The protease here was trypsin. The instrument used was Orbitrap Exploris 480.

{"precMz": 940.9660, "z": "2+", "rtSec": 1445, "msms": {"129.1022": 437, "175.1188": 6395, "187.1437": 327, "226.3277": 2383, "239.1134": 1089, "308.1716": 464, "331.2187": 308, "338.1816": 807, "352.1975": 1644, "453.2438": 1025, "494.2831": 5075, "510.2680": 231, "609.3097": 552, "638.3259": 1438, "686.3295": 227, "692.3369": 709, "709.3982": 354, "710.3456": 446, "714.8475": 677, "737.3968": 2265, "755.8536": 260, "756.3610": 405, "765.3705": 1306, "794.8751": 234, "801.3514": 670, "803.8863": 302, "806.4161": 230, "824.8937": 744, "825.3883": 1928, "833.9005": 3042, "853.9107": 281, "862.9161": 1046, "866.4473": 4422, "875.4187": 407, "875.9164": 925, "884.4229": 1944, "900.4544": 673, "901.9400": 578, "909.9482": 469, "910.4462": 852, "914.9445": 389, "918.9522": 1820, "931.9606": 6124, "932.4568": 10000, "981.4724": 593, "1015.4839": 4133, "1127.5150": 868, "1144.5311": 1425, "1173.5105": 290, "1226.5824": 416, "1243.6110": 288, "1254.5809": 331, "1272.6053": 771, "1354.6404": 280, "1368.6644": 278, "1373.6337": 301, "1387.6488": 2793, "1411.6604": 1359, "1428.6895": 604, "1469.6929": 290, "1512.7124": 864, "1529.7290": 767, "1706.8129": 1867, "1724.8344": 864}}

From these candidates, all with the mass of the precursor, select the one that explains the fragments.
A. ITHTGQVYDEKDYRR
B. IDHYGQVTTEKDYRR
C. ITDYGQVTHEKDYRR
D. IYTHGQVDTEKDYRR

Candidate A: ITHTGQVYDEKDYRR. Matches (b and y ions) = 25 for A, 13 for B, 14 for C and 13 for D.

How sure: very strong
Fragment annotation:
* 175.1188 = y1+
* 331.2187 = y2+
* 494.2831 = y3+
* 609.3097 = y4+
* 866.4473 = y6+
* 981.4724 = y7+
* 1243.6110 = y9+
* 686.3295 = y10++
* 1428.6895 = y11+
* 714.8475 = y11++
* 1529.7290 = y12+
* 765.3705 = y12++
* 833.9005 = y13++
* 884.4229 = y14++
* 352.1975 = b3+
* 453.2438 = b4+
* 510.2680 = b5+
* 638.3259 = b6+
* 737.3968 = b7+
* 900.4544 = b8+
* 1015.4839 = b9+
* 1144.5311 = b10+
* 1387.6488 = b12+
* 1706.8129 = b14+
* 853.9107 = b14++
* 1226.5824 = y9-NH3+
* 1354.6404 = y10-NH3+
* 1411.6604 = y11-NH3+
* 1512.7124 = y12-NH3+
* 756.3610 = y12-H2O++
* 824.8937 = y13-H2O++
* 825.3883 = y13-NH3++
* 875.4187 = y14-H2O++
* 875.9164 = y14-NH3++
* 187.1437 = a2+
* 709.3982 = a7+
* 931.9606 = precursor-H2O++
* 932.4568 = precursor-NH3++
* 239.1134 = int. TH